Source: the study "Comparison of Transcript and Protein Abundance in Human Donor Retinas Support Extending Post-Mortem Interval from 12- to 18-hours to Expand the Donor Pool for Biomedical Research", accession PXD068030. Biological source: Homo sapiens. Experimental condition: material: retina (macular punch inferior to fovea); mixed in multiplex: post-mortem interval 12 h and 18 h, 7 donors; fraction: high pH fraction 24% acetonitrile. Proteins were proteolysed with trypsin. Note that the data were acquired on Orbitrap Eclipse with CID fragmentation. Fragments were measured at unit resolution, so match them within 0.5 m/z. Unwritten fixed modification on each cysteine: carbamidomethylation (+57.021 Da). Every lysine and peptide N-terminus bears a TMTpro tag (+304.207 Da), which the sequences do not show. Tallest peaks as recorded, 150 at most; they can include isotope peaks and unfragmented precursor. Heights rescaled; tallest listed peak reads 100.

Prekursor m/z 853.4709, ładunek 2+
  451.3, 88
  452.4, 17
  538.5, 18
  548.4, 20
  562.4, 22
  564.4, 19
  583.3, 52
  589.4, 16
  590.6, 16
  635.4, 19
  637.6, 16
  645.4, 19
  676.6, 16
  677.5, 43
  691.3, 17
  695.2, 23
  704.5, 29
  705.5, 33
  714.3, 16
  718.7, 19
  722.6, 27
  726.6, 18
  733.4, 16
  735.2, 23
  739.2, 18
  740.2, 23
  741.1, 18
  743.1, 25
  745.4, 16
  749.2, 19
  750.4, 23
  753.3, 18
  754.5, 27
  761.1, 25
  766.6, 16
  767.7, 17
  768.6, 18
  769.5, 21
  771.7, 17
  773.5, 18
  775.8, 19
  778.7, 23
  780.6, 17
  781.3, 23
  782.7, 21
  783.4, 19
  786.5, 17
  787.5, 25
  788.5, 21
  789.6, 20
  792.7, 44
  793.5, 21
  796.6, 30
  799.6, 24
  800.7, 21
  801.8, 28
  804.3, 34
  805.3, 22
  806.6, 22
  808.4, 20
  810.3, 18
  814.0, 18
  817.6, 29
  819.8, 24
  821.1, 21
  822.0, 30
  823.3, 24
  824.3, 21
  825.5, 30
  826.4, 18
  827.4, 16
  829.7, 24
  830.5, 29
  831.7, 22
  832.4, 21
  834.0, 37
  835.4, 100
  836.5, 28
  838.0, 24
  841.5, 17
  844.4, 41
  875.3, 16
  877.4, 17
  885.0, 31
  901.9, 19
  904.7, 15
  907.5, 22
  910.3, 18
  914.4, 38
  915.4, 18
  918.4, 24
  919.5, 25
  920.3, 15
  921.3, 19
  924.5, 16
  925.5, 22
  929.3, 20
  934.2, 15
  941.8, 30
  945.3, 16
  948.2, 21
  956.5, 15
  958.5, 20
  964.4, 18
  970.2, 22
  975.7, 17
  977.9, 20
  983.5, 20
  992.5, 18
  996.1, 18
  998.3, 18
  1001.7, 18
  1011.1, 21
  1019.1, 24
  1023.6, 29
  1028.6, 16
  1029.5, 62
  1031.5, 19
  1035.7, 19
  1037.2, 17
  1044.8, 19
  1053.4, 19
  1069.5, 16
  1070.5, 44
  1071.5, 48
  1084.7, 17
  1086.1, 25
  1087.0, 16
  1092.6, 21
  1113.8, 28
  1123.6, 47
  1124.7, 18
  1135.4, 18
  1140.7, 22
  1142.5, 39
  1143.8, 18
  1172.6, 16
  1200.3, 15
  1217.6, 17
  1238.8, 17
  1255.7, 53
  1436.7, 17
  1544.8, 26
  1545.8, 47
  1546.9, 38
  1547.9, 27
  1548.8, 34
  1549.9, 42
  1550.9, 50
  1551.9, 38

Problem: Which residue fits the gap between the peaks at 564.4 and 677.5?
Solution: The gap equals 113.1 and corresponds to leucine or isoleucine (L/I), which has a residue mass of 113.1.

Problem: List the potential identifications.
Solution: YDMAEDLLK (99%)

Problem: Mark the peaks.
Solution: y1 = 451.3 | b6 = 1029.5 | b8 = 1255.7 | b2 = 583.3 | y7 = 1123.6 | y4 = 792.7 | y3 = 677.5 | parent-H2O++ = 844.4 | b7 = 1142.5 | b5 = 914.4 | y2 = 564.4 | b5 isotope = 915.4 | y7 isotope = 1124.7 | y6 = 992.5 | y1 isotope = 452.4 | y8 = 1238.8 | b3 = 714.3

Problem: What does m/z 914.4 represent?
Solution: The ion b5 gives the peak at m/z 914.4; it corresponds to the first 5 residues (YDMAE), charge 1+.

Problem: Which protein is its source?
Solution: Tetratricopeptide repeat protein 21B (TTC21B, Q7Z4L5), residues 1213 to 1221.